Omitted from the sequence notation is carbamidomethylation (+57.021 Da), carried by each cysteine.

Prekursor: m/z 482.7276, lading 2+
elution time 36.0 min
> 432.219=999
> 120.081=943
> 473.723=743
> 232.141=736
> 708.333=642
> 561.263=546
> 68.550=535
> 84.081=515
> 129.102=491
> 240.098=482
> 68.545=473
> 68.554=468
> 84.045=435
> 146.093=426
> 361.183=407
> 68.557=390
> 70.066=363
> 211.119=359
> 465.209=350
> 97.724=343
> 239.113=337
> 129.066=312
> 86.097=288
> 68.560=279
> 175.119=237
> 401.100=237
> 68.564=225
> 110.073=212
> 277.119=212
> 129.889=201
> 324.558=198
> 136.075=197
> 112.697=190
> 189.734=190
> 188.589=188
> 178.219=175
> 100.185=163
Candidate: QQFEAEGR [0.99]
PTMs: none; Chemical formula: C40H61N13O15; Error: -0.4 ppm; Explained intensity: 46%; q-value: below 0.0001; Organism: Staphylococcus aureus
Labelled peaks: {"E-H2O immonium": 84.05, "F immonium": 120.08, "y1": 175.12, "y2": 232.14, "b2-H2O": 239.11, "b2-NH3": 240.10, "int(FE)": 277.12, "y3": 361.18, "y4": 432.22, "precursor-H2O(2+)": 473.72, "y5": 561.26, "y6": 708.33}

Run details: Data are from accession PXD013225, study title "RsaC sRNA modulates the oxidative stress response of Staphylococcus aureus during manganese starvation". Sample organism: Staphylococcus aureus. Cytoplasmic protein extracts from cells grown 6 h, trypsin digestion, label-free spectral count nanoLC-MS/MS (TripleTOF 5600 or Q Exactive), in triplicate. Conditions of this sample: material: cytoplasmic proteins; method: label-free nanoLC-MS/MS. The digesting enzyme was trypsin.